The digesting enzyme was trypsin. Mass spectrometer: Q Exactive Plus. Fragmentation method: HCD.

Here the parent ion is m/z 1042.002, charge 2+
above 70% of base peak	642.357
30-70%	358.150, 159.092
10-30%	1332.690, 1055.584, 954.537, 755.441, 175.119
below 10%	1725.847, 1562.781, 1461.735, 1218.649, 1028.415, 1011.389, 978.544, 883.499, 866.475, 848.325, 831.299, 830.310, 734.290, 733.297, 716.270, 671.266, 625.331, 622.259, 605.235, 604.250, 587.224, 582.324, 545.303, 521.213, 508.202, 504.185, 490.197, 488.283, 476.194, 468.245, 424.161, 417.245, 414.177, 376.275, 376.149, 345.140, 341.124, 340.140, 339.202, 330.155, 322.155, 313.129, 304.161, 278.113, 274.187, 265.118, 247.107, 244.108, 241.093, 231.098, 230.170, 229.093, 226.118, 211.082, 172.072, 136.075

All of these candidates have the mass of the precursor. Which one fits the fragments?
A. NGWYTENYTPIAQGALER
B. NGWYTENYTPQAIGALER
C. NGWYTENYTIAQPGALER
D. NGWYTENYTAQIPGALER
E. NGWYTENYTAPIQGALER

Answer: D

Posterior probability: 99%
Explained peaks: {"136.075": "imm. Y", "159.092": "imm. W", "172.072": "b2", "175.119": "y1", "226.118": "int(PGA)", "231.098": "int(TE)", "244.108": "int(GW)", "247.107": "int(YT-H2O)", "265.118": "int(YT)", "278.113": "int(NY)", "304.161": "y2", "330.155": "a3", "339.202": "int(QIP)", "340.140": "b3-H2O", "341.124": "b3-NH3", "345.140": "int(TEN)", "358.150": "b3", "417.245": "y3", "468.245": "int(PGALE)", "488.283": "y4", "504.185": "b4-NH3", "508.202": "int(YTEN)", "521.213": "b4", "545.303": "y5", "604.250": "b5-H2O", "605.235": "b5-NH3", "622.259": "b5", "625.331": "y6-NH3", "642.357": "y6", "733.297": "b6-H2O", "755.441": "y7", "848.325": "b7-NH3", "866.475": "y8-NH3", "883.499": "y8", "954.537": "y9", "1011.389": "b8-NH3", "1028.415": "b8", "1055.584": "y10", "1218.649": "y11", "1332.690": "y12", "1461.735": "y13", "1562.781": "y14", "1725.847": "y15"}